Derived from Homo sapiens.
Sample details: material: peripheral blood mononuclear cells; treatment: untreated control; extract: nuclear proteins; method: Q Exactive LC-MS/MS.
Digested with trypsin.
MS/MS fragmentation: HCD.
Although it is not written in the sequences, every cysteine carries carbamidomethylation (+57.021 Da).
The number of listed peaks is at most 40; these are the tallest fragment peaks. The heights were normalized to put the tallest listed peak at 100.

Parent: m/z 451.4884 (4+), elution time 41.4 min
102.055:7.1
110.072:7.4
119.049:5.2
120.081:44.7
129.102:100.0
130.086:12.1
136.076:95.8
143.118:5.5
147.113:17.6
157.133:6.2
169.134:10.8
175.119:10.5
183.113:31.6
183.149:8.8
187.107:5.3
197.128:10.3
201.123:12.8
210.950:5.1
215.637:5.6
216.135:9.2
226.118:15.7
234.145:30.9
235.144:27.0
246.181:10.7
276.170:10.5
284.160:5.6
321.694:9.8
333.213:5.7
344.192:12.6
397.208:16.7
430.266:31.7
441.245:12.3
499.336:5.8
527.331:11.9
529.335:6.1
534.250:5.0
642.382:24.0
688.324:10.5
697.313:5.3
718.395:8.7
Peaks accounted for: 147.11 -> y1 | 234.15 -> y2 | 333.21 -> y3 | 430.27 -> y4 | 215.64 -> y4^2+ | 529.34 -> y5 | 129.10 -> y1-H2O | 130.09 -> y1-NH3 | 216.14 -> y2-H2O | 688.32 -> b6-H2O | 102.06 -> a1 | 201.12 -> a2 | 169.13 -> internal-VP-CO | 187.11 -> internal-VS | 197.13 -> internal-VP | 276.17 -> internal-FK | 284.16 -> internal-PVS | 120.08 -> immonium F | 136.08 -> immonium Y
Interpretation: EVFKSDYYNKVPVSK (0.90)
Molecular formula: C84H127N19O25; Calculated mass: 1801.9251 Da; Bond coverage: 5 of 14; Organism: Homo sapiens; Neutral mass: 1801.924 Da